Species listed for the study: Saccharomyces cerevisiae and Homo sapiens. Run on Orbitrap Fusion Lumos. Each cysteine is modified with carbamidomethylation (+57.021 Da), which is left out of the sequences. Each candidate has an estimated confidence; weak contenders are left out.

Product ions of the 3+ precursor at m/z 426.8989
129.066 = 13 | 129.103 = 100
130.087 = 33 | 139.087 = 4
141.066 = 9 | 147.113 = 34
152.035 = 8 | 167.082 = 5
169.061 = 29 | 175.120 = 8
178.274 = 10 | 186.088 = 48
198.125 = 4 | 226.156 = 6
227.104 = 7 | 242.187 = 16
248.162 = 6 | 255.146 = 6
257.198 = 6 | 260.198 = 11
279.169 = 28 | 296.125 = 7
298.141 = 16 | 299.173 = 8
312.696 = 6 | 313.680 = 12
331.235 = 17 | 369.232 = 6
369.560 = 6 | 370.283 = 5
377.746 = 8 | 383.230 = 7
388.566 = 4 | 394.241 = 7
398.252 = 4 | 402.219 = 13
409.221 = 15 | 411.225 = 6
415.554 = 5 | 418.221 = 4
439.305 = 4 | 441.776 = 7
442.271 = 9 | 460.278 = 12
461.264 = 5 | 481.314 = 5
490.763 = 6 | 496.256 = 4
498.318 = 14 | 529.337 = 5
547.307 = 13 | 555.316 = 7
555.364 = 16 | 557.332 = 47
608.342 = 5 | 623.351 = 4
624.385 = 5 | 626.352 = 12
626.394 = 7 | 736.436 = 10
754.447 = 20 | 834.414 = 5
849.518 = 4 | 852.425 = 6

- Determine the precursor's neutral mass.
  Mass (neutral) 1277.675 Da, computed as (m/z − 1.00728) × 3.

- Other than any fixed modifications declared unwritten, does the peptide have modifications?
  Yes. What should be reported: phosphorylation on S6.

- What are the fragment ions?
  129.103 is y1-H2O, 186.088 is b2, 557.332 is y5, 147.113 is y1, 130.087 is y1-NH3, 169.061 is b2-NH3, 279.169 is y5++, 754.447 is y7-H3PO4, 331.235 is y3, 298.141 is int. PEA, 242.187 is y2-H2O, 555.364 is b5, 498.318 is y9-H3PO4++, 547.307 is y9++, 460.278 is y4, 626.352 is y6-H3PO4, 313.680 is y6-H3PO4++, 260.198 is y2, 442.271 is y4-H2O, 299.173 is b3, 394.241 is parent-H3PO4+++, 227.104 is int. PE, 441.776 is y8-H3PO4++, 257.198 is int. KK, 490.763 is y8++, 852.425 is y7, 411.225 is int. PEAL, 312.696 is b6-H3PO4++, 834.414 is y7-H2O, 370.283 is int. LKK, 624.385 is b6-H3PO4, 461.264 is b9-H3PO4++

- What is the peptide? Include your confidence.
  GQLKKS[Phospho]PEALK
Match probability: 99%

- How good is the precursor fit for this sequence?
  Compared with the calculated m/z (426.8988), the error amounts to +0.3 ppm.

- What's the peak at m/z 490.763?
  The peak at m/z 490.763 belongs to y8++, i.e. the last 8 residues (KKSPEALK), charge 2+.

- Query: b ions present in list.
  b2, b3 and b5.